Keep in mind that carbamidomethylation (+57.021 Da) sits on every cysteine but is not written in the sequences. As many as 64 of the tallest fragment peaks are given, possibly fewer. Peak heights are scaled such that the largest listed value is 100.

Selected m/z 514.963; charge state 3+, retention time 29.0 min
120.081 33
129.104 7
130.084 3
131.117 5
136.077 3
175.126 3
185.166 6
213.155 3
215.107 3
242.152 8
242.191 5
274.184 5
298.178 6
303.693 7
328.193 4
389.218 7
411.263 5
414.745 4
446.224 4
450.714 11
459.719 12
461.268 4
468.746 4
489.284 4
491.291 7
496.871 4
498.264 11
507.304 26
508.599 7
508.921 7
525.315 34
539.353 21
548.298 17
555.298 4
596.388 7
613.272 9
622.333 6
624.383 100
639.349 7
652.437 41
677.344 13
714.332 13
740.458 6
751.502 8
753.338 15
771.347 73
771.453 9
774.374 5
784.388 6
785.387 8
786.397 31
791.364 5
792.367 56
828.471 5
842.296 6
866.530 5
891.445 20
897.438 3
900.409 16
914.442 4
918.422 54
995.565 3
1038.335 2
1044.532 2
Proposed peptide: KLPSILVDESSVQK
Conf.: 0.99
Alternatives: n/a
Elemental formula: C68H119N17O23 | Intensity explained: 25% | Backbone bonds with an ion: 7 of 13 | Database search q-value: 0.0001 | From protein: Proteasome subunit alpha type (CEY00_Acc26832, A0A2R6PUP9) | Residues: 51-64 | Residues the ladder does not order: K1-L2, P3-I5, S11-K14
Peak labels: y4 = 461.268, y5 = 548.298, y6 = 677.344, y7 = 792.367, y8 = 891.445, y8++ = 446.224, b2 = 242.191, b5 = 539.353, b6 = 652.437, b7 = 751.502, b8 = 866.530, b9 = 995.565, y1-NH3 = 130.084, y7-H2O = 774.374, b9-H2O++ = 489.284

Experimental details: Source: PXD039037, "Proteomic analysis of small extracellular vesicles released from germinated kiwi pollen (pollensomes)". Source species: Actinidia chinensis. Enzymatic digestion was performed using trypsin. Spectra were acquired on TripleTOF 6600.